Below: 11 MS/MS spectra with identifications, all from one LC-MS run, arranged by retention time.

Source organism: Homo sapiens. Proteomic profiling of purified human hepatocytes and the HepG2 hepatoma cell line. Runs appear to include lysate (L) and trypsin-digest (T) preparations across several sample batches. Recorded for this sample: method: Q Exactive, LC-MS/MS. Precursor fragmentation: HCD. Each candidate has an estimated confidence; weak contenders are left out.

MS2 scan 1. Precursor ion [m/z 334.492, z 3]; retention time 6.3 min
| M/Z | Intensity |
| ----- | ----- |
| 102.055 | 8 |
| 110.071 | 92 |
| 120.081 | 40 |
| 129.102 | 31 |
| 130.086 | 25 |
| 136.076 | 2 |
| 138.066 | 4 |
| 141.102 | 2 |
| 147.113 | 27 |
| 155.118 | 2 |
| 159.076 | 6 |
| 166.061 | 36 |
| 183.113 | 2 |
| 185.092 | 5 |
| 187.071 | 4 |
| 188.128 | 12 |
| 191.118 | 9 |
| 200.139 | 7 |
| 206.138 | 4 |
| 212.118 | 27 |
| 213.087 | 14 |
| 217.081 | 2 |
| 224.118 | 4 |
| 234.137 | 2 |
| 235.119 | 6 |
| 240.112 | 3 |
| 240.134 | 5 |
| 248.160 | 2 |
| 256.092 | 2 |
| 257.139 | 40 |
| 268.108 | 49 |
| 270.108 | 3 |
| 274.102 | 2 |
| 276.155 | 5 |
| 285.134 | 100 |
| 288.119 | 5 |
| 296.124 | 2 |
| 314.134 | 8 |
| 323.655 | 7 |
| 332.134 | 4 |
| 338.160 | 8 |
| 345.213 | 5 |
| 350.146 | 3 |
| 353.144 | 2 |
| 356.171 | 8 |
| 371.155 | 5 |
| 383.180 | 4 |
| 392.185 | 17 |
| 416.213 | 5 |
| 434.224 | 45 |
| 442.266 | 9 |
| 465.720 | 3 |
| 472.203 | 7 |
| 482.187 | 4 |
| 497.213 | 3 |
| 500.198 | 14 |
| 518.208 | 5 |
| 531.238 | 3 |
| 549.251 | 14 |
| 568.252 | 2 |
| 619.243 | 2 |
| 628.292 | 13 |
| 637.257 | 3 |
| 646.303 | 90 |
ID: AFHPDTGEK (prob. 90%)
Mods: none
Intensity explained: 77%
Peak identities: 102.055 imm. E, 110.071 imm. H, 120.081 imm. F, 129.102 y1-H2O, 130.086 y1-NH3, 147.113 y1, 159.076 TG internal, 185.092 PD-CO internal, 187.071 GE internal, 191.118 a2, 213.087 PD internal, 217.081 DT internal, 235.119 HP internal, 256.092 DTG-H2O internal, 257.139 FH-CO internal, 270.108 TGE-H2O internal, 274.102 DTG internal, 276.155 y2, 285.134 FH internal, 288.119 TGE internal, 296.124 PDT-H2O internal, 314.134 PDT internal, 323.655 y6²⁺, 338.160 b3-H2O, 350.146 HPD internal, 356.171 b3, 371.155 PDTG internal, 383.180 y7-H2O²⁺, 392.185 y7²⁺, 416.213 y4-H2O, 434.224 y4, 465.720 y8²⁺, 497.213 FHPD internal, 500.198 PDTGE internal, 531.238 y5-H2O, 549.251 y5, 568.252 b5, 628.292 y6-H2O, 646.303 y6

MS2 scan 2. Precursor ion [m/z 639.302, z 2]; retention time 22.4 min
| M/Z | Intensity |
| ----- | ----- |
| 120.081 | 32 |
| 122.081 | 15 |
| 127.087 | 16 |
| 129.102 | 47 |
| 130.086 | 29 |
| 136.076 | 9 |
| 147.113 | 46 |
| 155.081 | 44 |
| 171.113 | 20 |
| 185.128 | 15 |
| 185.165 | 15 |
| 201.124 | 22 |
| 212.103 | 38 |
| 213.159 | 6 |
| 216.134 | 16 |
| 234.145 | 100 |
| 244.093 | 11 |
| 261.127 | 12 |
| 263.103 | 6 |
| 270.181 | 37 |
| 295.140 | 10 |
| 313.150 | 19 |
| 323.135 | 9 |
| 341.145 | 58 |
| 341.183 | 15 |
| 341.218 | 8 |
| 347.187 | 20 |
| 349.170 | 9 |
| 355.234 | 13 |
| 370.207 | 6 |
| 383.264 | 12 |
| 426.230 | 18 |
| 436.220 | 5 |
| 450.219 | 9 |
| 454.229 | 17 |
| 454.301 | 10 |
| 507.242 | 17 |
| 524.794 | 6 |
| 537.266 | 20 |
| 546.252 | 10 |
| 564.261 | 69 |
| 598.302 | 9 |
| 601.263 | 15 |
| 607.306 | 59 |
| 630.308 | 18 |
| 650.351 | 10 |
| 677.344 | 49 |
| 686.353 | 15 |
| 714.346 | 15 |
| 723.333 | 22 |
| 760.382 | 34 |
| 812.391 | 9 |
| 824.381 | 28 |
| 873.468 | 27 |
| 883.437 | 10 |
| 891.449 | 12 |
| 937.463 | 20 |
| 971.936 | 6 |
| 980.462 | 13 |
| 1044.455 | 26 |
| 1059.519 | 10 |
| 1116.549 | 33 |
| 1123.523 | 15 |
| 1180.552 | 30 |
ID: PGGELM[Oxidation]LGGTDSK (prob. 90%)
Mods: oxidation on M6
Intensity explained: 73%
Organism: Homo sapiens
Peak identities: 127.087 a2, 129.102 y1-H2O, 130.086 y1-NH3, 147.113 y1, 155.081 b2, 171.113 LG internal, 212.103 b3, 216.134 y2-H2O, 234.145 y2, 244.093 GGE internal, 261.127 LM[Oxidation] internal, 313.150 a4, 323.135 b4-H2O, 341.145 b4, 349.170 y3, 436.220 b5-H2O, 450.219 y4, 454.229 b5, 507.242 y5, 537.266 b6-CH4SO, 546.252 y6-H2O, 564.261 y6, 601.263 b6, 607.306 precursor-CH4SO²⁺, 650.351 b7-CH4SO, 677.344 y7, 686.353 a7, 714.346 b7, 760.382 y8-CH4SO, 824.381 y8, 873.468 y9-CH4SO, 937.463 y9, 980.462 b11-CH4SO, 1044.455 b11, 1116.549 y12-CH4SO, 1123.523 y11, 1180.552 y12

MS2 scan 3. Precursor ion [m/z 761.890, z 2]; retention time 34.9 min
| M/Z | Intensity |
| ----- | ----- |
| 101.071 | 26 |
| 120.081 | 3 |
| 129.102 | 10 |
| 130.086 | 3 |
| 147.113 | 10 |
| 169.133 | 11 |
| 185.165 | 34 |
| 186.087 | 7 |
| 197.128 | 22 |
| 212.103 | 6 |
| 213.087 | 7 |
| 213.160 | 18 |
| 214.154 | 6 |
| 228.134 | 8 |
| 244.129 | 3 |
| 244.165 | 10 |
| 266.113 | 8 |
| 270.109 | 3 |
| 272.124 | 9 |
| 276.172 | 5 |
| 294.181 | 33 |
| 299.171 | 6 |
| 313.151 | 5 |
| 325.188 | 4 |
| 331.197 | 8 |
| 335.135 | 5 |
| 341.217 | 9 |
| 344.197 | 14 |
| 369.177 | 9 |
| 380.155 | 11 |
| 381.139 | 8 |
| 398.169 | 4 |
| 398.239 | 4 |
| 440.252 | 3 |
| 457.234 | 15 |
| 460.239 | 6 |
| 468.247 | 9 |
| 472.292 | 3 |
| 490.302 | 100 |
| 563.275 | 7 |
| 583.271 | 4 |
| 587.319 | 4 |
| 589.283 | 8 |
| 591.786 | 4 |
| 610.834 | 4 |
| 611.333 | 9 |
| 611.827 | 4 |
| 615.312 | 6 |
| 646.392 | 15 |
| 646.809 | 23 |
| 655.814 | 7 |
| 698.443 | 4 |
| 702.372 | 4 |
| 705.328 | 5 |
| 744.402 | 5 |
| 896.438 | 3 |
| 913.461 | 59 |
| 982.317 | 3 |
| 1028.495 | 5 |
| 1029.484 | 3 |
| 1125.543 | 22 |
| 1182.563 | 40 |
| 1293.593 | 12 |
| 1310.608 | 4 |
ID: IVQGPDPNLEESPK (prob. 99%)
Mods: none
Intensity explained: 54%
Organism: Homo sapiens
Peak identities: 101.071 imm. Q, 129.102 y1-H2O, 130.086 y1-NH3, 147.113 y1, 185.165 a2, 186.087 QG internal, 212.103 PN internal, 213.087 PD internal, 213.160 b2, 228.134 VQ internal, 244.165 y2, 270.109 GPD internal, 325.188 PNL internal, 331.197 y3, 341.217 b3, 398.169 QGPD internal, 398.239 b4, 457.234 y8²⁺, 460.239 y4, 563.275 y10²⁺, 583.271 y11-NH3²⁺, 589.283 y5, 591.786 y11²⁺, 646.809 y12-H2O²⁺, 655.814 y12²⁺, 702.372 y6, 896.438 y8-NH3, 913.461 y8, 1028.495 y9, 1125.543 y10, 1182.563 y11, 1293.593 y12-NH3

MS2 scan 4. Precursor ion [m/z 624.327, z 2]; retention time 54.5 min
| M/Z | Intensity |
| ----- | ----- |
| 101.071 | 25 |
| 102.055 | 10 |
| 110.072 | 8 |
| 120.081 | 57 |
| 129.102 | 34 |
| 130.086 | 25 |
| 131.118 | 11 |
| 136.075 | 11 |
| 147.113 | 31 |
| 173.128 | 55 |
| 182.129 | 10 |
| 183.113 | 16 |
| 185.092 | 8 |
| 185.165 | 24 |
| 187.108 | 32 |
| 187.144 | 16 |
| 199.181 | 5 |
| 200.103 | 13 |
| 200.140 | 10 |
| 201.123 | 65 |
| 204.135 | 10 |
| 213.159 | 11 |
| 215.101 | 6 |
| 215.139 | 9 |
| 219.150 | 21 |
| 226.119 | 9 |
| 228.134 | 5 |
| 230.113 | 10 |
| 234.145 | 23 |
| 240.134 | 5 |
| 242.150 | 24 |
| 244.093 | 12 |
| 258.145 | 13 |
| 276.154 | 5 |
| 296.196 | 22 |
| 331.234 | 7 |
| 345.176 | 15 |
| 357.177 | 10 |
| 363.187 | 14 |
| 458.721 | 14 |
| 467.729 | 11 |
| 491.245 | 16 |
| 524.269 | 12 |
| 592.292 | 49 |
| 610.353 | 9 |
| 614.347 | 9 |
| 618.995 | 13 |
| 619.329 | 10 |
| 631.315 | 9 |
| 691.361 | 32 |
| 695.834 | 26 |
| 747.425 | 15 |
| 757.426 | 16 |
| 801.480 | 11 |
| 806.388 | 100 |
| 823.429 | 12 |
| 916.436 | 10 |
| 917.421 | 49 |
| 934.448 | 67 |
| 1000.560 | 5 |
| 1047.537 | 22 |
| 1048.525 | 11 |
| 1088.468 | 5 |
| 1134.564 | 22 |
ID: LSIQDVTQESK (prob. 99%)
Mods: none
Intensity explained: 67%
Organism: Homo sapiens
Peak identities: 101.071 imm. Q, 102.055 imm. E, 129.102 y1-H2O, 130.086 y1-NH3, 147.113 y1, 173.128 a2, 183.113 b2-H2O, 187.108 DV-CO internal, 201.123 b2, 215.101 DV internal, 230.113 TQ internal, 234.145 y2, 242.150 IQ internal, 244.093 QD internal, 296.196 b3-H2O, 345.176 y3-H2O, 357.177 IQD internal, 363.187 y3, 458.721 y8-H2O²⁺, 467.729 y8²⁺, 491.245 y4, 524.269 y9²⁺, 592.292 y5, 691.361 y6, 806.388 y7, 916.436 y8-H2O, 917.421 y8-NH3, 934.448 y8, 1047.537 y9, 1134.564 y10

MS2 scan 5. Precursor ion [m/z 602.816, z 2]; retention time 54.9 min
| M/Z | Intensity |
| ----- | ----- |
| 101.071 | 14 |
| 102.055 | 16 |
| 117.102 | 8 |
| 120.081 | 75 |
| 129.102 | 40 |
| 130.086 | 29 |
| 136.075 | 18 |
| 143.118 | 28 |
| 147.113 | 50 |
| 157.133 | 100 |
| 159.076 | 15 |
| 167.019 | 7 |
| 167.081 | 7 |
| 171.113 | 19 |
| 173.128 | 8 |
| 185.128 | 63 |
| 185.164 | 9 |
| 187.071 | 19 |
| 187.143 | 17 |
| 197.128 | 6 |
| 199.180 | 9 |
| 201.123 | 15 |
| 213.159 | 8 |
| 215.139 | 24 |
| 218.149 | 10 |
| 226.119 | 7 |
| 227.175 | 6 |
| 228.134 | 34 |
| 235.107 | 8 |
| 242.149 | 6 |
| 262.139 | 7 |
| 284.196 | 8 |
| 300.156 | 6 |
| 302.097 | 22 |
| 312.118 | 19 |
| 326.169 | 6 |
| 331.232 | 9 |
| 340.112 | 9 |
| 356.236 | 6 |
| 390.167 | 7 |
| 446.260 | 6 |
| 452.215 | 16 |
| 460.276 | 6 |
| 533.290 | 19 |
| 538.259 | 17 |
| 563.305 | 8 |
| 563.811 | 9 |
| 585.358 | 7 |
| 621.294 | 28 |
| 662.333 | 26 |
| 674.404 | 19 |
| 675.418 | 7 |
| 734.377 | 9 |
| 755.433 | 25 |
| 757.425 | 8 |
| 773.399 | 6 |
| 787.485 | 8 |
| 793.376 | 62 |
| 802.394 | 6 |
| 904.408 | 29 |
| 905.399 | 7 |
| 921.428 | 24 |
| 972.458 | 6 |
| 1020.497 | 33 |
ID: AIVQMESDLAK (prob. 99%)
Mods: none
Intensity explained: 54%
Organism: Homo sapiens
Peak identities: 101.071 imm. Q, 102.055 imm. E, 129.102 y1-H2O, 130.086 y1-NH3, 147.113 y1, 157.133 a2, 185.128 b2, 185.164 IV-CO internal, 201.123 y2-NH3, 213.159 IV internal, 218.149 y2, 228.134 VQ internal, 284.196 b3, 300.156 DLA internal, 331.232 y3, 446.260 y4, 452.215 y8-H2O²⁺, 533.290 y5, 662.333 y6, 793.376 y7, 904.408 y8-NH3, 921.428 y8, 1020.497 y9

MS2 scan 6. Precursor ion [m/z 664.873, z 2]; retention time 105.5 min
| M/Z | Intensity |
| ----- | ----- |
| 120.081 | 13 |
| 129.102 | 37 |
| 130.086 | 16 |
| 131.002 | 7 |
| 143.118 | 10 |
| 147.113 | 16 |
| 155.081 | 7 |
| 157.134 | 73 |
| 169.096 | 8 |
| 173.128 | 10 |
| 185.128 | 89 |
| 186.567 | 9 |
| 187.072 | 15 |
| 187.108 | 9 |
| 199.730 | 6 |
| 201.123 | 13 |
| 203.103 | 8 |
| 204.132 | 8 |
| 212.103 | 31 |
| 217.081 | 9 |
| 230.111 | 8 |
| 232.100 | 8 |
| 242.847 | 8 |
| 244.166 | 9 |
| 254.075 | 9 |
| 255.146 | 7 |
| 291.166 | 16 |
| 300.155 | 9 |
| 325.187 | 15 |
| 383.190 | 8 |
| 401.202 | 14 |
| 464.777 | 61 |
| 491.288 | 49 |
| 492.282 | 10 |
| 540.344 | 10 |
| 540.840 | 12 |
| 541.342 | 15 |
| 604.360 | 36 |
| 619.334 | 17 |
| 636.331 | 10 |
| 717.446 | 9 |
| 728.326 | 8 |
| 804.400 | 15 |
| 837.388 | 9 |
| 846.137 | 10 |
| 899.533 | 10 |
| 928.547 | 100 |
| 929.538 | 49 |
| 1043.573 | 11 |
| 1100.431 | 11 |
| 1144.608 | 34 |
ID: LATDPNILSLSGK (prob. 99%)
Mods: none
Intensity explained: 67%
Organism: Homo sapiens
Peak identities: 129.102 y1-H2O, 130.086 y1-NH3, 147.113 y1, 157.134 a2, 173.128 LS-CO internal, 185.128 b2, 187.108 y2-NH3, 201.123 LS internal, 204.132 y2, 212.103 PN internal, 217.081 TD internal, 291.166 y3, 325.187 PNI internal, 383.190 b4-H2O, 401.202 b4, 464.777 y9²⁺, 491.288 y5, 604.360 y6, 717.446 y7, 928.547 y9, 1043.573 y10, 1144.608 y11

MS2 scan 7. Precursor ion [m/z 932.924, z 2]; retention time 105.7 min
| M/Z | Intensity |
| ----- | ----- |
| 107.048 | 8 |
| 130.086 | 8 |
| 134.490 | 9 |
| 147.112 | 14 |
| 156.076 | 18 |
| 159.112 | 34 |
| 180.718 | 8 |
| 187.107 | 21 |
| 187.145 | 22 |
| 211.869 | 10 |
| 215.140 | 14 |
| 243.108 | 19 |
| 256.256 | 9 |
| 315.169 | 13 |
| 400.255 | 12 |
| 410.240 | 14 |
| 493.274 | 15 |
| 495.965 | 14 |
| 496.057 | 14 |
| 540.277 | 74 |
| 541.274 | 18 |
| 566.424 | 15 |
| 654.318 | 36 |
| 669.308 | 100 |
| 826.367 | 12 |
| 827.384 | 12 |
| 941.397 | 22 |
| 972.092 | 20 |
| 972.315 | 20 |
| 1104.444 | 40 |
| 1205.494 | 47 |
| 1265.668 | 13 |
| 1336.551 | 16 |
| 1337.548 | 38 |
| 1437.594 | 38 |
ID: SVAGLTMTYDGN[Deamidated]NPVTSH (prob. 95%); else SVAGLTMTYDGNN[Deamidated]PVTSH (prob. 5%)
The fragments leave the site open.
Mods: deamidation on N12
Intensity explained: 55%
Organism: Homo sapiens
Peak identities (top candidate): 156.076 y1, 159.112 a2, 187.107 b2, 187.145 LT-CO internal, 215.140 LT internal, 243.108 y2, 315.169 b4, 410.240 b5-H2O, 540.277 y5, 654.318 y6, 826.367 y8, 941.397 y9, 1104.444 y10, 1205.494 y11, 1336.551 y12, 1437.594 y13

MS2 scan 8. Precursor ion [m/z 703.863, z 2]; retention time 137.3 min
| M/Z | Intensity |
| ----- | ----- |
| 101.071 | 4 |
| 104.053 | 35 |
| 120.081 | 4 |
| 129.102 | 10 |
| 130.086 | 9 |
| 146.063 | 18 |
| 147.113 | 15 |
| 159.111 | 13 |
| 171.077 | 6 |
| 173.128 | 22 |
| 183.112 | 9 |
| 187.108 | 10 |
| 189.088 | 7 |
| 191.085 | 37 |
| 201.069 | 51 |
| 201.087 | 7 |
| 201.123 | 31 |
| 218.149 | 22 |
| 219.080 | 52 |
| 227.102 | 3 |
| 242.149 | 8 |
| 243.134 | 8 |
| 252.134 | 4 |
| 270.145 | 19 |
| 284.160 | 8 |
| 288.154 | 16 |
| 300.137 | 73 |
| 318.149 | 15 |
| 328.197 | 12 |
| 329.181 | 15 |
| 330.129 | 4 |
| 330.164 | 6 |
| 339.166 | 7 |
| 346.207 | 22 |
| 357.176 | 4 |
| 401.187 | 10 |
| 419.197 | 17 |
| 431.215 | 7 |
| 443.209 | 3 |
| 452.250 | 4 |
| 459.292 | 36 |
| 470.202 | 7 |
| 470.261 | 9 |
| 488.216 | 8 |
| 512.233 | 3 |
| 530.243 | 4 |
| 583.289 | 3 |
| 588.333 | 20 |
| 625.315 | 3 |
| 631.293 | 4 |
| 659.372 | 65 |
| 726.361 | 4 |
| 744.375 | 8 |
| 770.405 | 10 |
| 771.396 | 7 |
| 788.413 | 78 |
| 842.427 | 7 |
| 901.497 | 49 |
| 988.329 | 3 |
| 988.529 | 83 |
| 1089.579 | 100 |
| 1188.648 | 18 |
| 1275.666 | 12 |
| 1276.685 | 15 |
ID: MSVTSLEAELQAK (prob. 99%)
Mods: none
Intensity explained: 86%
Organism: Homo sapiens
Peak identities: 101.071 imm. Q, 104.053 imm. M, 129.102 y1-H2O, 130.086 y1-NH3, 147.113 y1, 159.111 SV-CO internal, 171.077 TS-H2O internal, 187.108 SV internal, 189.088 TS internal, 191.085 a2, 201.069 b2-H2O, 201.087 EA internal, 201.123 y2-NH3, 218.149 y2, 219.080 b2, 242.149 LQ internal, 243.134 LE internal, 270.145 SVT-H2O internal, 288.154 SVT internal, 300.137 b3-H2O, 318.149 b3, 328.197 y3-H2O, 329.181 y3-NH3, 330.129 EAE internal, 330.164 SLE internal, 346.207 y3, 401.187 b4-H2O, 419.197 b4, 431.215 TSLE internal, 459.292 y4, 488.216 b5-H2O, 588.333 y5, 659.372 y6, 770.405 y7-H2O, 788.413 y7, 901.497 y8, 988.529 y9, 1089.579 y10, 1188.648 y11, 1275.666 y12

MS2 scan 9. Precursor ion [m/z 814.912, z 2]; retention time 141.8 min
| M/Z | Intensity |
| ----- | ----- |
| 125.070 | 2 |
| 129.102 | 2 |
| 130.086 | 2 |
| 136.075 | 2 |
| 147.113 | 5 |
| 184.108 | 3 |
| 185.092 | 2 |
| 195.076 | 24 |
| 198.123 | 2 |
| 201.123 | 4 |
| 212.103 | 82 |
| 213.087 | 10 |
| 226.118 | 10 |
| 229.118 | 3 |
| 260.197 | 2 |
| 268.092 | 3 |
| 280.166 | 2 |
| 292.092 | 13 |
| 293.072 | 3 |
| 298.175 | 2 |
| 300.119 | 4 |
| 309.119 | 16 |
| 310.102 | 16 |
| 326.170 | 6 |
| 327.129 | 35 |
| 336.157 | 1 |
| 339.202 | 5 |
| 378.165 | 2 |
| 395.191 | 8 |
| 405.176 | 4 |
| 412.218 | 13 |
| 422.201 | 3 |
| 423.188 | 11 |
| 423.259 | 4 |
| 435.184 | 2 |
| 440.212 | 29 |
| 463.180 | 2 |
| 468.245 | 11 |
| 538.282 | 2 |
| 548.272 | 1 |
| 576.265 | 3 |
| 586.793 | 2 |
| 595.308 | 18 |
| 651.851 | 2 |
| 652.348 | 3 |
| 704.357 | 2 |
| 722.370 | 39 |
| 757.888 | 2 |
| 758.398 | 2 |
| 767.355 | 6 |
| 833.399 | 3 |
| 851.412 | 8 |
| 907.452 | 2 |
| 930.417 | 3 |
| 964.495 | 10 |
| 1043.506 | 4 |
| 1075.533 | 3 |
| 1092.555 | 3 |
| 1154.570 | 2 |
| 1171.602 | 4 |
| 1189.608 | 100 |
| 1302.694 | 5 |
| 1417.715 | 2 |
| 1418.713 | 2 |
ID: NPDIPQLEPSDYLK (prob. 99%)
Mods: none
Intensity explained: 90%
Organism: Homo sapiens
Peak identities: 129.102 y1-H2O, 130.086 y1-NH3, 136.075 imm. Y, 147.113 y1, 184.108 a2, 185.092 PS internal, 195.076 b2-NH3, 198.123 PQ-CO internal, 201.123 DI-CO internal, 212.103 b2, 213.087 PD internal, 226.118 PQ internal, 229.118 DI internal, 260.197 y2, 300.119 PSD internal, 309.119 b3-H2O, 310.102 b3-NH3, 326.170 PDI internal, 327.129 b3, 339.202 IPQ internal, 412.218 a4, 422.201 b4-H2O, 423.188 b4-NH3, 423.259 y3, 440.212 b4, 463.180 PSDY internal, 468.245 PQLE internal, 538.282 y4, 576.265 PSDYL internal, 586.793 y10-NH3²⁺, 595.308 y10²⁺, 651.851 y11²⁺, 652.348 y11²⁺ isotope, 704.357 y6-H2O, 722.370 y6, 757.888 y13²⁺, 833.399 y7-H2O, 851.412 y7, 907.452 b8, 964.495 y8, 1075.533 y9-NH3, 1092.555 y9, 1171.602 y10-H2O, 1189.608 y10, 1302.694 y11, 1417.715 y12, 1418.713 y12 isotope

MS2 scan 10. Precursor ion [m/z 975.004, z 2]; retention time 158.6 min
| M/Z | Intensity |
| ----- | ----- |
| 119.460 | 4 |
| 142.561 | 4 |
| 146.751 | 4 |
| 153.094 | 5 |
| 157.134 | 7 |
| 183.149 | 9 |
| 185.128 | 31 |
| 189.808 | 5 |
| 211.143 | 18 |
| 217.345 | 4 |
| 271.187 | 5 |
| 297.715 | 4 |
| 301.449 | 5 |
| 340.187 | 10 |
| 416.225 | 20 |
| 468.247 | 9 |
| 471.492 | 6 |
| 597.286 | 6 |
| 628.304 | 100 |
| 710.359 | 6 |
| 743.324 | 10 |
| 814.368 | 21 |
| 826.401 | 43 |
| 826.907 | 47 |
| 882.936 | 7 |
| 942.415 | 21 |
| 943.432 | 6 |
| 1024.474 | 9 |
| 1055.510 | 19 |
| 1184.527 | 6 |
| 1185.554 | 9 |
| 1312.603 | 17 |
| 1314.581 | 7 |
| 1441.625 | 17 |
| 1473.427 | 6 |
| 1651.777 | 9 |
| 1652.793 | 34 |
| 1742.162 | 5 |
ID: ALLPLEQELQADPDSGRP (prob. 99%)
Mods: none
Intensity explained: 73%
Organism: Homo sapiens
Peak identities: 157.134 a2, 183.149 LP-CO internal, 185.128 b2, 211.143 LP internal, 340.187 PLE internal, 416.225 y4, 468.247 PLEQ internal, 597.286 PLEQE internal, 628.304 y6, 743.324 y7, 814.368 y8, 826.401 y15²⁺, 826.907 y15²⁺ isotope, 882.936 y16²⁺, 942.415 y9, 1055.510 y10, 1312.603 y12, 1651.777 y15

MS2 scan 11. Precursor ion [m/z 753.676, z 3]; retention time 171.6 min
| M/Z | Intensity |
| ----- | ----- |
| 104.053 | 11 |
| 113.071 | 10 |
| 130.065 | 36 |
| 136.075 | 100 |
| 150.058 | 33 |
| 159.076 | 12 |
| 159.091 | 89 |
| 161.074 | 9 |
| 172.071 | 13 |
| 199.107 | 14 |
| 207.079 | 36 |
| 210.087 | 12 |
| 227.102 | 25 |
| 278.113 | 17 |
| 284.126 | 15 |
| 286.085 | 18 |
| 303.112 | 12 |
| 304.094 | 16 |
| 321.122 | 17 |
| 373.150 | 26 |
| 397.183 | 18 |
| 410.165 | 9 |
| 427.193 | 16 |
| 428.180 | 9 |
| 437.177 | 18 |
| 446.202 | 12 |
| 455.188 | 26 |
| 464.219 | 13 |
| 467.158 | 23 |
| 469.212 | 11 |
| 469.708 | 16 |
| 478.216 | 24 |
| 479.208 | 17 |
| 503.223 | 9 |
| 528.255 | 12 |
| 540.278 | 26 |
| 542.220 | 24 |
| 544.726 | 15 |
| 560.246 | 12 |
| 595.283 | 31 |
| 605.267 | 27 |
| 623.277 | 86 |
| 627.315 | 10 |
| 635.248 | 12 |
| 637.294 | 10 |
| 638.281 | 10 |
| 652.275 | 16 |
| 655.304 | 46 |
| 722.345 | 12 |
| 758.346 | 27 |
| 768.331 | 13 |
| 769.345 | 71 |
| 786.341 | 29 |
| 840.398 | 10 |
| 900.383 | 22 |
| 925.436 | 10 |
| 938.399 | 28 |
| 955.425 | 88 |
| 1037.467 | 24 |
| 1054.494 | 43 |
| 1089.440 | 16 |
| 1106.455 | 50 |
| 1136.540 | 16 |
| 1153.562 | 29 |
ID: DPSQNINWVVPEGGGGPAYNGM (prob. 99%)
Mods: none
Intensity explained: 64%
Organism: Homo sapiens
Peak identities: 104.053 imm. M, 136.075 imm. Y, 150.058 y1, 159.091 imm. W, 172.071 NG internal, 199.107 PE-CO internal, 207.079 y2, 227.102 PE internal, 278.113 YN internal, 284.126 PEG internal, 303.112 y3-H2O, 304.094 y3-NH3, 321.122 y3, 410.165 b4-H2O, 427.193 PSQN internal, 428.180 b4, 446.202 PAYN internal, 455.188 PEGGGG internal, 467.158 y4-NH3, 503.223 PAYNG internal, 528.255 NINW internal, 540.278 PSQNI internal, 542.220 b5, 635.248 y6-NH3, 637.294 b6-H2O, 638.281 b6-NH3, 652.275 y6, 655.304 b6, 769.345 b7, 938.399 b8-NH3, 955.425 b8, 1037.467 b9-NH3, 1054.494 b9, 1106.455 y12, 1136.540 b10-NH3, 1153.562 b10